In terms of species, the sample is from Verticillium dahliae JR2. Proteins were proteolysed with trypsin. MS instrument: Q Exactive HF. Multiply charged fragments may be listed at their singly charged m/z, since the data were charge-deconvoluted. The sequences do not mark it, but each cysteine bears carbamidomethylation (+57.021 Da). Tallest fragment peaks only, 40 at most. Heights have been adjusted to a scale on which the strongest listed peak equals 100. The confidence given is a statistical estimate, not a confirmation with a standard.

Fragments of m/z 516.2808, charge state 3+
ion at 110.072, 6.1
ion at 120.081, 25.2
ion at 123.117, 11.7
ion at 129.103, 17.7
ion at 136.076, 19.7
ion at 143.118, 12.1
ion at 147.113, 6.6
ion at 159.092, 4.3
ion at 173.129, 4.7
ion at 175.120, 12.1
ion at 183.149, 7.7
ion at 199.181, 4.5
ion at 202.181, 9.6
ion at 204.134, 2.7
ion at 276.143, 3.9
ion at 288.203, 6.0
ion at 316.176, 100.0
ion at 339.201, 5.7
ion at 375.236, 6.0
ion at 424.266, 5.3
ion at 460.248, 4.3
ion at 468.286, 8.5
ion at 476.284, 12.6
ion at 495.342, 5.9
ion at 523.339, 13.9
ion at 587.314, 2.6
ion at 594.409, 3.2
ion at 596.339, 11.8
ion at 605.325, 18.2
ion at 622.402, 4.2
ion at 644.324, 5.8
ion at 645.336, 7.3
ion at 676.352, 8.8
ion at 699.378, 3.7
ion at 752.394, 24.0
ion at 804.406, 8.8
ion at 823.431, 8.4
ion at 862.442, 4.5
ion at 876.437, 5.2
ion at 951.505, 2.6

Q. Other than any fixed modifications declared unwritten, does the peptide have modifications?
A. No modification to report.

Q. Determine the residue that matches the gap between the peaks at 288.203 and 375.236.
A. The spacing of 87.033 matches serine (S), whose residue mass is 87.032.

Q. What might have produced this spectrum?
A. KEPIQQAFETSLR
Posterior probability: 0.99

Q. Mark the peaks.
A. y1 +R = 175.120, y2 +L = 288.203, y3 +S = 375.236, y4 +T = 476.284, y5 +E = 605.325, y6 +F = 752.394, y7 +A = 823.431, b4 = 468.286, b5 +Q = 596.339, y5-H2O = 587.314, PIQ internal = 339.201, immonium F = 120.081

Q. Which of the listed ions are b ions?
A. b4 and b5.